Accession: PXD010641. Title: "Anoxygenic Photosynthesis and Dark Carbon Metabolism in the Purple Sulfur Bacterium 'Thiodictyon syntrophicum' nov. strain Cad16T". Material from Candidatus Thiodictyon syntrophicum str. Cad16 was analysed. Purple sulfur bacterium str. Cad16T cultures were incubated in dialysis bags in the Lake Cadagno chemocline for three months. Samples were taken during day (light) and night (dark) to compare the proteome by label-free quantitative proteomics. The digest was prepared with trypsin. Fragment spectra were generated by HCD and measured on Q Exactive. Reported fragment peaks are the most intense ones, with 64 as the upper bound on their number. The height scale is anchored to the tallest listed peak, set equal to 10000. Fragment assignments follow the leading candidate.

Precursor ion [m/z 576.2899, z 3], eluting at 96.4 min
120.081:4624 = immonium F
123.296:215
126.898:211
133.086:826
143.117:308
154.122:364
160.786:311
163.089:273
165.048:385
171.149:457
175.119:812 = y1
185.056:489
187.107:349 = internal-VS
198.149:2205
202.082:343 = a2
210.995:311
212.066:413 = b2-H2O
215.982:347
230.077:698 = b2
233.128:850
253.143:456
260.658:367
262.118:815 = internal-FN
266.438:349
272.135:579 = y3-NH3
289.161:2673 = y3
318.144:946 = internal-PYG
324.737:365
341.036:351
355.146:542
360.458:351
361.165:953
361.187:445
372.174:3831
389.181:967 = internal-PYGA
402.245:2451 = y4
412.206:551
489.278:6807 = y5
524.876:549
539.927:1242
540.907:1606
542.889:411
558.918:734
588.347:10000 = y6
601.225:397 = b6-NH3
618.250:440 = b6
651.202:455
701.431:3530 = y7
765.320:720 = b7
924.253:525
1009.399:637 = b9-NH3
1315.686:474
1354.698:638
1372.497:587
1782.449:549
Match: DNPYGAFNFLVSLGGR (99%)
Molecular formula: C79H115N21O23
Share of listed intensity explained: 62%
From protein: Phage tail protein (THSYN_15335, A0A2K8U9F4)
Position in protein: 6-21
Species: Candidatus Thiodictyon
Order taken from the database: D1-N2, P3-A6, N8-F9